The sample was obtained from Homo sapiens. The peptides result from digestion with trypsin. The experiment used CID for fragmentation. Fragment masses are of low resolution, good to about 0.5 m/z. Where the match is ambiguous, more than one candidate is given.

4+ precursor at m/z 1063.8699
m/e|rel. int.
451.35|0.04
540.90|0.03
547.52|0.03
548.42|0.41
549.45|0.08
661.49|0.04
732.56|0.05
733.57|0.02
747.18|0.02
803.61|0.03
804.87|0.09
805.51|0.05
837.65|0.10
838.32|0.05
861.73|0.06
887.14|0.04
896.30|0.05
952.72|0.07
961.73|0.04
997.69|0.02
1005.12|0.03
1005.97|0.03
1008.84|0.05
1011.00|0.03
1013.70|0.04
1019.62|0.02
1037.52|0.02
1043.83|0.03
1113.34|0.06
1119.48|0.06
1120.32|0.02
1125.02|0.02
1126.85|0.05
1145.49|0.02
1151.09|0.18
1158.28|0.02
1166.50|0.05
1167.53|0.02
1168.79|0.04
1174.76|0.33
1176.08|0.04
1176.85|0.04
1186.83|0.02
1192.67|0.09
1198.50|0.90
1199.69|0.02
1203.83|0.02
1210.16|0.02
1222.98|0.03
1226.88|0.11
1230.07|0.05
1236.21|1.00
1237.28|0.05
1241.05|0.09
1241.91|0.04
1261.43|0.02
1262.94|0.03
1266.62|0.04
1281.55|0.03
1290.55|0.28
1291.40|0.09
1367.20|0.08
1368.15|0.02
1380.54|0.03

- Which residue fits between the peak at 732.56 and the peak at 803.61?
  Observed 71.05, residue mass 71.04, matched to alanine (A).

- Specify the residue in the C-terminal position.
  K = lysine.

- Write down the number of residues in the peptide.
  It has 28 residues.

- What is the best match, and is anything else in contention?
  [TMTpro]-DK[TMTpro]LDGNELDLSLSDLNEVPVK[TMTpro]ELAALPK[TMTpro] (prob. 99%)

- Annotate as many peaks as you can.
  451.35 = y1 +K[TMTpro], 548.42 = y2 +P, 661.49 = y3 +L, 732.56 = y4 +A, 803.61 = y5 +A, 837.65 = y10 2+, 1222.98 = y17 2+, 804.87 = b9 2+, 1241.05 = b17 2+, 1290.55 = b18 2+ +V, 1151.09 = b23 3+, 1174.76 = b24 3+ +A, 1198.50 = b25 3+ +A, 549.45 = y2 M+1, 733.57 = y4 M+1